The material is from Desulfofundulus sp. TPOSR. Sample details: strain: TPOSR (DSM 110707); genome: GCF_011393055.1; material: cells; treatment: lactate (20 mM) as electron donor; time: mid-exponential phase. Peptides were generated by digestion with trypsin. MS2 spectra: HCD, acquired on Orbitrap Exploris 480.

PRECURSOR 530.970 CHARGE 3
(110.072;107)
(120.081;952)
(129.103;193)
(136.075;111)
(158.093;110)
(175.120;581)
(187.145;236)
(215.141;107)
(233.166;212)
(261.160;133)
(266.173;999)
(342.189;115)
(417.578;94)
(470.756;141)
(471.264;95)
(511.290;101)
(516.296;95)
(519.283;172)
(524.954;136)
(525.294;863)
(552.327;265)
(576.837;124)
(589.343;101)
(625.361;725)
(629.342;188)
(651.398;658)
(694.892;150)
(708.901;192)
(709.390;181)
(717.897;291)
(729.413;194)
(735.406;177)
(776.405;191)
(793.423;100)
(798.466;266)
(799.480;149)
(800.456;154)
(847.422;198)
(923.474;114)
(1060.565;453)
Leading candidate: NARPLVFFDTVRR (99%)
Modified residues: none | Molecular formula: C72H115N23O18 | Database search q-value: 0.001 | Specificity: one end was not made by the enzyme
Ion assignments:
mz,ion
266.17,y4 2+
120.08,immonium F
525.29,p-NH3 3+
625.36,y10 2+
651.40,b6
175.12,y1
1060.57,b9
798.47,b7
552.33,b5
708.90,b12 2+
776.41,y6-NH3
629.34,y5-NH3
694.89,y11-NH3 2+
470.76,y7 2+
576.84,y9 2+
342.19,b3
923.47,y7-NH3
158.09,a2
511.29,y8-H2O 2+